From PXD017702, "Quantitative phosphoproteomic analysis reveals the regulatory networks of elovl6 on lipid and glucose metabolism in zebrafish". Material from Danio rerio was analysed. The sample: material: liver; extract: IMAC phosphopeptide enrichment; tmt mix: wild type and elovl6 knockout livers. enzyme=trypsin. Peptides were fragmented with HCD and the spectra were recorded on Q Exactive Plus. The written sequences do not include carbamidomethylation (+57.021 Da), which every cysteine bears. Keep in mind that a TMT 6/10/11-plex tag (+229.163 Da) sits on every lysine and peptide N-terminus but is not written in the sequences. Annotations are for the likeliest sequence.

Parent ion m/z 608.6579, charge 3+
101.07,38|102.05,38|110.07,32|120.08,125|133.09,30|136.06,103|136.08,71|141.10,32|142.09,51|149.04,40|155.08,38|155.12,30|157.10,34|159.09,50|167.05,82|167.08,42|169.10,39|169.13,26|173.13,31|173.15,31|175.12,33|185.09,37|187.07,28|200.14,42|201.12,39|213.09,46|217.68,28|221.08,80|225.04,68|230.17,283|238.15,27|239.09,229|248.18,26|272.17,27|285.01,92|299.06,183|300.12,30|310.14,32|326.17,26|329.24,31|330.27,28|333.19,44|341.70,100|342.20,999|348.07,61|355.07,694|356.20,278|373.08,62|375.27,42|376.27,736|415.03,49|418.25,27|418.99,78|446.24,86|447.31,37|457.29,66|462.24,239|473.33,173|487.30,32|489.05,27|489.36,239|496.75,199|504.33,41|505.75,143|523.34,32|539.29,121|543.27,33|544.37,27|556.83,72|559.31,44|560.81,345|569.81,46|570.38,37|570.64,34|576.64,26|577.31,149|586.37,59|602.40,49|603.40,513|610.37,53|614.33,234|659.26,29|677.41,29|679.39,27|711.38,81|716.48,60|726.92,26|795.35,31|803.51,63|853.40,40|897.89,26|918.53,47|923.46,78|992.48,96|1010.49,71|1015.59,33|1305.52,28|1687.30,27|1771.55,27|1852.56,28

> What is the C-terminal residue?
Lysine, symbol K.

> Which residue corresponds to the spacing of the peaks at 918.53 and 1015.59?
Gap of 97.06 observed, consistent with residue mass 97.05 for proline (P).

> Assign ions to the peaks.
376.27 (y1), 489.36 (y2), 603.40 (y3), 716.48 (y4), 803.51 (y5), 918.53 (y6), 1015.59 (y7), 556.83 (y8 2+), 446.24 (b2), 586.37 (y3-NH3), 614.33 (b4-H3PO4), 711.38 (b5-H3PO4), 923.46 (b7-H3PO4), 1010.49 (b8-H3PO4), 418.25 (a2), 300.12 (int(PDS)), 310.14 (int(PPD)), 102.05 (imm(E)), 230.17 (intact tag)

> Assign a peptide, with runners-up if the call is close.
SEVS(+79.97)PPDSINIK
Confidence: 0.99

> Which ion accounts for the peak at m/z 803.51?
That peak, m/z 803.51, is y5: the last 5 residues (SINIK), charge 1+.

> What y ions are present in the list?
y1, y2, y3, y4, y5, y6, y7 and y8.